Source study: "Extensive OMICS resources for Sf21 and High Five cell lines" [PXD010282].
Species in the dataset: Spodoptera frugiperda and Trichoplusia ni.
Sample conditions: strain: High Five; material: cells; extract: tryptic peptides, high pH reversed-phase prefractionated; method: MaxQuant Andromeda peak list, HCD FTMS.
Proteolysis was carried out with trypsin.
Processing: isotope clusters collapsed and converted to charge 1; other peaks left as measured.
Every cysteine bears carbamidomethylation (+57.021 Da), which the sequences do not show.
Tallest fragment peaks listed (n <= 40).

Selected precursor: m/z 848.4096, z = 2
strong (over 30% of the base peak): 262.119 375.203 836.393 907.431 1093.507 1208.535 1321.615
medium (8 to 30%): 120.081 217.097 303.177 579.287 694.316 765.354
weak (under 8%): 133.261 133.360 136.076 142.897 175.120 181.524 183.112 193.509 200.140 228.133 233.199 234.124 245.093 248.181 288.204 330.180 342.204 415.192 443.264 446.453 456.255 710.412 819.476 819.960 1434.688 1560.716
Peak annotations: y1 175.12; y2 303.18; y4 579.29; y5 694.32; y6 765.35; y7 836.39; y8 907.43; y9 1093.51; y10 1208.54; y11 1321.62; b2 262.12; b3 375.20; y3-17 415.19; b2-17 245.09; a2 234.12; internal-NL-28 200.14; internal-NL 228.13; internal-LLD 342.20; F immonium 120.08
Ranking:
1. FNLLDWAAADFEQR	almost certain
Molecular formula: C78H110N20O23
Mass error: -0.4 ppm
Bonds covered: 11 of 13
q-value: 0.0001
Protein: E3 ubiquitin-protein ligase (LOC113500132, A0A7E5W7Z3)
Species: Trichoplusia ni
Order taken from the database: F1-N2, F11-E12